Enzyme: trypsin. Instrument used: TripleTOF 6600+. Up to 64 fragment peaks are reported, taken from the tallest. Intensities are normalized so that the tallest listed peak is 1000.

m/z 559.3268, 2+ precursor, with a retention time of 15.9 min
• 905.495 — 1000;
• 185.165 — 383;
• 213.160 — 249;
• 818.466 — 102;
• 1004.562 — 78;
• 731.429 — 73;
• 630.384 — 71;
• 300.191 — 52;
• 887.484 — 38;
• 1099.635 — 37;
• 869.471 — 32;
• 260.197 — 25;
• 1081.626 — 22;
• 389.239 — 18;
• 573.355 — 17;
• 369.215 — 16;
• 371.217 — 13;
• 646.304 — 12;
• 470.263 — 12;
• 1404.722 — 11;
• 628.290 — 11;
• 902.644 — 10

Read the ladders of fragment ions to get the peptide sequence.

The precursor ion at m/z 559.3268 carries charge 2+, so its neutral mass is 1116.639 Da.

y-ion series, C-terminus onward, starting at 19.018 (water plus a proton):
y2 260.197: +241.179 = a gap consistent with K + L/I
y3 389.239: +129.042 = E
y5 573.355: +184.116 = a gap consistent with A + L/I
y6 630.384: +57.029 = G
y7 731.429: +101.045 = T
y8 818.466: +87.037 = S
y9 905.495: +87.029 = S
y10 1004.562: +99.067 = V
End of the y ladder to MH+: 113.08 = L/I

b ions read from the N-terminal end; the starting point is a proton (1.007):
b2 213.160: +212.153 = a gap consistent with L/I + V
b3 300.191: +87.031 = S

That gives LVSSTG(184.116 Da)E(241.179 Da); these steps do not settle the rest. Mass does not tell L from I, so L stands for either.

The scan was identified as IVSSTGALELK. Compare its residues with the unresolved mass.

184.116: AL, 184.121 by calculation
241.179: LK, 241.179 by calculation
Calculated mass 1116.639 Da; observed 1116.639 Da.

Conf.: very high
Peak annotations: 260.197 y2; 389.239 y3; 573.355 y5; 630.384 y6; 731.429 y7; 818.466 y8; 905.495 y9; 1004.562 y10; 213.160 b2; 300.191 b3; 887.484 y9-H2O; 369.215 b4-H2O; 470.263 b5-H2O; 185.165 a2